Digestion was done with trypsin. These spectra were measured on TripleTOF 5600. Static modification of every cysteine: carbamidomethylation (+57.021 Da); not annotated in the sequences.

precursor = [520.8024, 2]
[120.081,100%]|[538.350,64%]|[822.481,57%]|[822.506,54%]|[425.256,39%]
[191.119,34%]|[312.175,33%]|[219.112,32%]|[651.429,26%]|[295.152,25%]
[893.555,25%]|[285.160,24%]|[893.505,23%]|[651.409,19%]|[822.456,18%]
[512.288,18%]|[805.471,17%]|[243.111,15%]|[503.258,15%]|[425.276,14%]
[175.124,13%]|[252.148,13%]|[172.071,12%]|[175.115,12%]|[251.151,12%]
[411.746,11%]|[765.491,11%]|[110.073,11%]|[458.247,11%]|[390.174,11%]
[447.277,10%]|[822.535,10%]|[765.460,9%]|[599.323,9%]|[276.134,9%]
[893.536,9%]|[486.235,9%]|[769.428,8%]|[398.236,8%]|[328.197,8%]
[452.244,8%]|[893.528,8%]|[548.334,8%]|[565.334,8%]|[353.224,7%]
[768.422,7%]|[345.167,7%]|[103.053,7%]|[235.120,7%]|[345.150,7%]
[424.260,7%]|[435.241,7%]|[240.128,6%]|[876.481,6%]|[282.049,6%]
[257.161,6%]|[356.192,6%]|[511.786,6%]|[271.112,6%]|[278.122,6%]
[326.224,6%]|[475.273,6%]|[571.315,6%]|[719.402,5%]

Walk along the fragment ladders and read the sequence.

The precursor at m/z 520.8024 with charge 2+ has a neutral mass of 1039.590 Da.

Start at 19.018 (water plus a proton) and follow the y series from the C-terminus:
y1 175.115: +156.097 = R
y2 312.175: +137.060 = H
y3 425.256: +113.081 = L/I
y4 538.350: +113.094 = L/I
y5 651.429: +113.079 = L/I
y6 765.460: +114.031 = N
y(n) 893.528: +128.068 = maybe Q, or A + G; order not shown
Mass difference, last y ion to MH+: 147.07 = F

Reading the b ions from the N-terminus, with a proton (1.007) as the start:
b2 219.112: +218.105 = maybe A + F; order not shown
b3 276.134: +57.022 = G
b4 390.174: +114.040 = N
b5 503.258: +113.084 = L/I

Joining the ladders at b 219.112 and y 893.528: 71.04 = A

The spectrum is assigned to FAGNLLIHR, calculated mass 1039.593 Da. The steps do not tell L from I, so the letters chosen there are not shown by the ladders.

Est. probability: 99%
Peaks accounted for:
* 120.081 = Imm-F
* 538.350 = y4
* 822.506 = y7
* 425.256 = y3
* 191.119 = a2
* 312.175 = y2
* 219.112 = b2
* 651.429 = y5
* 295.152 = y2-NH3
* 285.160 = int. GNL
* 512.288 = p-NH3^2+
* 805.471 = y7-NH3
* 243.111 = int. AGN
* 503.258 = b5
* 172.071 = int. GN
* 175.115 = y1
* 251.151 = int. IH
* 411.746 = y7^2+
* 110.073 = Imm-H
* 390.174 = b4
* 447.277 = y8^2+
* 765.460 = y6
* 599.323 = b6-NH3
* 276.134 = b3
* 486.235 = b5-NH3
* 398.236 = int. GNLL
* 893.528 = y8
* 876.481 = y8-NH3
* 356.192 = int. AGNL
* 511.786 = p-H2O^2+
* 326.224 = y5^2+